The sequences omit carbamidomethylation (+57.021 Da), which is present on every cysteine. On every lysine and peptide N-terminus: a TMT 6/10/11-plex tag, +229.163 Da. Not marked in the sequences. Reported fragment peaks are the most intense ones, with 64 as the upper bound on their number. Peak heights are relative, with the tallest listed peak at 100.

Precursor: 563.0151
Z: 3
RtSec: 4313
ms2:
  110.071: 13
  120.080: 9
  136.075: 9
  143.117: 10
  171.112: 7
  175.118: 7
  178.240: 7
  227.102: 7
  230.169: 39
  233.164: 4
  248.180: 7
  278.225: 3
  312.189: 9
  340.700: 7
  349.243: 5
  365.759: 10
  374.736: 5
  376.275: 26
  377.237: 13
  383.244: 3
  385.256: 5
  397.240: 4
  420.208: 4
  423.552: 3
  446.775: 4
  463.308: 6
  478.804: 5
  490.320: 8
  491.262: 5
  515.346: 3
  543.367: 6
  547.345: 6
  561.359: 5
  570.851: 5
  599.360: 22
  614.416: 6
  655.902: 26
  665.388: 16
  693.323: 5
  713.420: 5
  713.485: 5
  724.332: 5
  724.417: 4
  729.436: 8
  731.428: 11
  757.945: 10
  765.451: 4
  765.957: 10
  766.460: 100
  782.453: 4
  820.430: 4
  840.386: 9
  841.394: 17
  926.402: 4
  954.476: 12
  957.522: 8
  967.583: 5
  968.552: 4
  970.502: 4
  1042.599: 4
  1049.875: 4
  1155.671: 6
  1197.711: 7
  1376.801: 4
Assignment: FIGPSPEVVRK, 99%
Chemical formula: C73[13C]8H133N17[15N]2O19
Precursor error: +0.0 ppm
Bond coverage: 6 of 10
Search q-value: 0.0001
Species: Felis catus
Precursor neutral mass: 1686.023 Da
Peak annotations: [(120.080, "imm(F)"), (230.169, "cleaved tag"), (349.243, "a1"), (365.759, "y4(2+)"), (376.275, "y1"), (377.237, "b1"), (478.804, "y6(2+)"), (490.320, "b2"), (515.346, "y2-NH3"), (547.345, "b3"), (570.851, "y8(2+)"), (599.360, "y9(2+)"), (614.416, "y3-NH3"), (655.902, "y10(2+)"), (713.420, "b5-H2O"), (713.485, "y4-NH3"), (731.428, "b5"), (957.522, "b7"), (1197.711, "y9")]

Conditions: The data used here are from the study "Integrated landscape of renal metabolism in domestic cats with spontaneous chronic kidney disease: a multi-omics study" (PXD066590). Species sampled: Felis catus. The protease here was trypsin. The instrument was Orbitrap Fusion Lumos.